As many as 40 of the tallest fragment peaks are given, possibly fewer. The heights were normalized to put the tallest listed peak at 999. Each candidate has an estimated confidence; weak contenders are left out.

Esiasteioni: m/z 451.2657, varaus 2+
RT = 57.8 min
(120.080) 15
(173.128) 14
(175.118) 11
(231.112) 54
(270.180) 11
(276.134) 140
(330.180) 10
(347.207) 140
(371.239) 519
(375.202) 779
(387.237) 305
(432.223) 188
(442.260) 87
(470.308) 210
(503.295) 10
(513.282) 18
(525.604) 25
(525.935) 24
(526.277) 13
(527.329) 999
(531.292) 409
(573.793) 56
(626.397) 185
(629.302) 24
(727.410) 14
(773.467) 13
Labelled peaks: y1 at 175.118, y3 at 371.239, y4 at 470.308, y5 at 527.329, y6 at 626.397, y7 at 773.467, y7²⁺ at 387.237, b3 at 276.134, b4 at 375.202, b5 at 432.223, b6 at 531.292, b8 at 727.410, b6-H2O at 513.282, a4 at 347.207, a6 at 503.295, precursor-H2O²⁺ at 442.260, Imm-F at 120.080
Proposed sequence: GAFVGVPVR
Probability correct: 99%
Molecular formula: C42H68N12O10
Precursor mass error: -1.4 ppm
Share of listed intensity explained: 95%
Neutral mass: 900.517 Da

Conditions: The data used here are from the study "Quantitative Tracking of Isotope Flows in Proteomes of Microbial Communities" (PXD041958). The study develops a proteomic stable isotope probing method that identifies and quantifies 15N incorporation into thousands of proteins from microbial community samples. It was validated with acid mine drainage biofilm standards of known 15N enrichment and then used to follow 15N flow from established into regrowing biofilms over time. These runs are repeat injections of one dynamic SIP sample at the first time point. The sample: organism: acid mine drainage microbial community; material: biofilm; time: time point 0; setting: laboratory bioreactor, 40 °C, aerobic. The enzyme used for digestion was trypsin. Spectra were recorded on LTQ Orbitrap Velos using CID fragmentation.